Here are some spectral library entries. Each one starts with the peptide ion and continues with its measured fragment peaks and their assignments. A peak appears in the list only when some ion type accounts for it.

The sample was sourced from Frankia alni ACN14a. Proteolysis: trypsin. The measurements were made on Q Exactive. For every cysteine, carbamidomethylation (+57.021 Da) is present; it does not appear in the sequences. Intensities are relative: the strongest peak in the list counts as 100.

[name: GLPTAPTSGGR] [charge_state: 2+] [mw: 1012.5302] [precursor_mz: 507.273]
Peak m/z	rel. int.	annotation
86.097	19	L/I immonium
143.118	35	a2
158.093	4	y1-NH3
171.113	34	b2
175.119	18	y1
181.097	29	int(PT-H2O)
199.108	29	int(PT)
252.134	36	int(PTA-H2O)
270.145	15	int(PTA)
287.651	18	y6^2
323.169	7	y7^2
422.220	68	y9^2
477.242	5	y5
574.295	100	y6
645.332	50	y7
746.380	35	y8
843.433	18	y9
//
ID confidence: 0.99